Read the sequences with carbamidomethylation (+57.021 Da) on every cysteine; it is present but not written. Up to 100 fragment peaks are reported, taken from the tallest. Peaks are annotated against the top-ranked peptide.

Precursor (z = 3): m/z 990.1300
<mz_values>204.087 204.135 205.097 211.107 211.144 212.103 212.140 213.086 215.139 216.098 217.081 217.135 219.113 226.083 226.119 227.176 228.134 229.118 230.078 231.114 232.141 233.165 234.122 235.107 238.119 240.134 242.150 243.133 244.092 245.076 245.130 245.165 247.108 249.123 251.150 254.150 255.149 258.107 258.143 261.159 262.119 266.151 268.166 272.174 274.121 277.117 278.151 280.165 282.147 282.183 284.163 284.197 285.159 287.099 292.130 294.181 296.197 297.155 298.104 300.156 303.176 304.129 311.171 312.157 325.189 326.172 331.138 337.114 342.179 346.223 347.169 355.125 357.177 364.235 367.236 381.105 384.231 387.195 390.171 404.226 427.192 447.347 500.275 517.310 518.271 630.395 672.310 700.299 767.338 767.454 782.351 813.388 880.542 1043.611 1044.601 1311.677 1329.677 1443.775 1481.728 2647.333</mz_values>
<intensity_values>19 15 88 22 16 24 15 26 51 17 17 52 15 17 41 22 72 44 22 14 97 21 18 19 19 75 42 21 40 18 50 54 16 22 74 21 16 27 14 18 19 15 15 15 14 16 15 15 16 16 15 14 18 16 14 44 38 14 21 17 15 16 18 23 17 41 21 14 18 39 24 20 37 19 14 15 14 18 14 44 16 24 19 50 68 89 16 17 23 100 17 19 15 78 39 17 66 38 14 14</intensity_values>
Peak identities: 205.097 b2; 226.083 internal GEG-18; 234.122 a3; 240.134 internal GSL-18; 244.092 internal GEG; 258.143 internal GSL; 262.119 b3; 274.121 internal FGS-18; 287.099 internal GND; 292.130 internal FGS; 303.176 y2; 331.138 b4-18; 364.235 internal LHL; 384.231 y6^2+; 387.195 y3-17; 404.226 y3; 517.310 y4; 630.395 y5; 767.454 y6; 880.542 y7; 1043.611 y8; 1311.677 y11-18
Best hit: GFGSLN[Deamidated]DEGEGEFWLGNDYLHLLTQR
Assignment confidence: likely, 75%
Competing matches: GFGSLNDEGEGEFWLGN[Deamidated]DYLHLLTQR (long shot, 10%)
From protein: Fibrinogen alpha chain (FGA, P02671)
Position in protein: 695-720
Neutral mass: 2967.368 Da

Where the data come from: The material is from Homo sapiens. Sample conditions: material: urinary exosomes. Digestion protease: trypsin. MS2 fragmentation method: HCD.